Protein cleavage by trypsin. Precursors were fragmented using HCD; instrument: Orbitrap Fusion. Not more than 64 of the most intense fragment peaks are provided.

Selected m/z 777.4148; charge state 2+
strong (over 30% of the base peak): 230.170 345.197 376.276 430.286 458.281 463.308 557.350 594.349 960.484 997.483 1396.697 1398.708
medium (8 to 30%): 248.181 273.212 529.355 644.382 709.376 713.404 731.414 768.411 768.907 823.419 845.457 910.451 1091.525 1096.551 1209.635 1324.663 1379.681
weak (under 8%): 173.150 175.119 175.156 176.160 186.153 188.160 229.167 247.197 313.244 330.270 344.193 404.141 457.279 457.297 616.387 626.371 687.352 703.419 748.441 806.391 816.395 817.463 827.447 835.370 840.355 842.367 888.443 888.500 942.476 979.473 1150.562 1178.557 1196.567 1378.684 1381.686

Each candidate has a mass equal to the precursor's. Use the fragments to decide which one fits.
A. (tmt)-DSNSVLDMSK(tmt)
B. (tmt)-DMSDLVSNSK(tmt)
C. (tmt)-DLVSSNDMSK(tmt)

The answer is C, (tmt)-DLVSSNDMSK(tmt).

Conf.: 0.99
Fragment annotation: 345.197 b1, 230.170 intact tag, 458.281 b2, 594.349 y3, 557.350 b3, 997.483 y7, 960.484 b7, 376.276 y1, 430.286 a2, 463.308 y2, 644.382 b4, 910.451 y6, 1096.551 y8, 529.355 a3, 1209.635 y9, 709.376 y4, 768.907 parent-NH3++, 823.419 y5, 768.411 parent-H2O++, 1091.525 b8, 731.414 b5, 845.457 b6, 713.404 b5-H2O, 1178.557 b9, 626.371 b4-H2O, 979.473 y7-H2O, 703.419 a5, 616.387 a4, 404.141 internal SSND, 942.476 b7-H2O, 817.463 a6, 1150.562 a9, 827.447 b6-H2O, 806.391 y5-NH3